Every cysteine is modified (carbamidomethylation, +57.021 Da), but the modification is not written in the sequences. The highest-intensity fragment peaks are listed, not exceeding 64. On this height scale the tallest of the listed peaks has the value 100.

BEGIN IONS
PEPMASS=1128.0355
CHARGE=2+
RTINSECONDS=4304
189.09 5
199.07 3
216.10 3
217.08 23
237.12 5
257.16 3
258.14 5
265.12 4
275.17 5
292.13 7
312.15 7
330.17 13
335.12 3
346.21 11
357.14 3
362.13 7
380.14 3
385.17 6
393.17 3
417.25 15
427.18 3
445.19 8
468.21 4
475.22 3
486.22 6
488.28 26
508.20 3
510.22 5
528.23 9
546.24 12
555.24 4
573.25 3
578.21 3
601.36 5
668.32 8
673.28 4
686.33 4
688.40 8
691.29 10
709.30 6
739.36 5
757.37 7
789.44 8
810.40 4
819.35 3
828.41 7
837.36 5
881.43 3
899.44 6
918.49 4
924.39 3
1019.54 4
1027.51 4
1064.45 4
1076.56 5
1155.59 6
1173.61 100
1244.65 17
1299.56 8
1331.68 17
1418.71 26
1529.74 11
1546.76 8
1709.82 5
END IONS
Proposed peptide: SELDTYQSSAPGTETSIAAAQK, 99%
Calculated mass: 2254.0601 Da
Mass error: -1.6 ppm
Explained intensity: 84%
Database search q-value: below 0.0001
Protein's organism: Ruegeria pomeroyi
Precursor neutral mass: 2254.056 Da
Residues the ladder does not order: S1-E2, Q21-K22
Assignments: a2+ 189.09, b2-H2O+ 199.07, int(QS) 216.10, b2+ 217.08, int(TY-CO) 237.12, y2-H2O+ 257.16, y2-NH3+ 258.14, int(TY) 265.12, y2+ 275.17, int(YQ) 292.13, b3-H2O+ 312.15, b3+ 330.17, y3+ 346.21, int(DTY-H2O) 362.13, int(DTY) 380.14, int(PGTE) 385.17, int(TYQ) 393.17, y4+ 417.25, b4-H2O+ 427.18, b4+ 445.19, int(PGTET) 486.22, y5+ 488.28, int(DTYQ) 508.20, b5-H2O+ 528.23, b5+ 546.24, int(PGTETS) 573.25, y6+ 601.36, y7+ 688.40, b6-H2O+ 691.29, b6+ 709.30, y8+ 789.44, b7-H2O+ 819.35, b7+ 837.36, y9+ 918.49, b8+ 924.39, y10+ 1019.54, b10-H2O+ 1064.45, y11+ 1076.56, y12-H2O+ 1155.59, y12+ 1173.61, y13+ 1244.65, y14+ 1331.68, y15+ 1418.71, y16-NH3+ 1529.74, y16+ 1546.76, y17+ 1709.82

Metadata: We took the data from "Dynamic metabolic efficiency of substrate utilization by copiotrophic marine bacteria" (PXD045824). Organisms in this study: Alteromonas macleodii and Ruegeria pomeroyi DSS-3. Conditions of this sample: strain: DSS-3; material: cells; medium: acetate. The digestion used trypsin. The instrument was Orbitrap Fusion.